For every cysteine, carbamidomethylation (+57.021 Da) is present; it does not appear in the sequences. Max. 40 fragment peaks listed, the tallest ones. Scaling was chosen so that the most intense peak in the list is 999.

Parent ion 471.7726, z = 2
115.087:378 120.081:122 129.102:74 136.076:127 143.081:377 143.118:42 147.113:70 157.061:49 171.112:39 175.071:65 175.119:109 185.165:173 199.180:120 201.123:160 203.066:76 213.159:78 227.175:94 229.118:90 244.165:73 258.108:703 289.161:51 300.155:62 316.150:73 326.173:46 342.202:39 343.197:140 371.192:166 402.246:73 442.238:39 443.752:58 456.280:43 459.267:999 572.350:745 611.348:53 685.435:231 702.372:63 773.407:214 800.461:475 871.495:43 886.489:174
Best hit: AADLLGLNR - near certain
Chemical formula: C40H71N13O13
Calculated monoisotopic mass: 941.5294 Da
Precursor error: +1.3 ppm
Explained intensity: 76%
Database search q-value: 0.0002
Neutral mass: 941.531 Da
Residues whose order the peaks leave open: none
Marked peaks:
115.09,a2
143.08,b2
143.12,internal-LG-CO
171.11,internal-LG
175.12,y1
199.18,internal-LL-CO
201.12,internal-DL-CO
227.18,internal-LL
229.12,internal-DL
258.11,b3
289.16,y2
300.16,internal-ADL
342.20,internal-DLL
343.20,a4
371.19,b4
402.25,y3
442.24,y4-NH3
459.27,y4
572.35,y5
685.44,y6
800.46,y7
871.50,y8

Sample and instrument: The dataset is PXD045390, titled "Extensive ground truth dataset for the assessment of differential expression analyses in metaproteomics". A ground-truth metaproteomics dataset built to benchmark statistical methods for differential protein abundance. Six microbes were grown in biological quadruplicate under one or two conditions (temperature, light, medium, or closely related strains) and their peptides were mixed at defined ratios into three background matrices (mouse feces, sterile corn root, gnotobiotic mouse feces), giving 13 mixes of different complexity in quadruplicate; pure cultures were also measured. The digesting enzyme was trypsin. The spectra come from Orbitrap Exploris 480, and fragmentation was by HCD.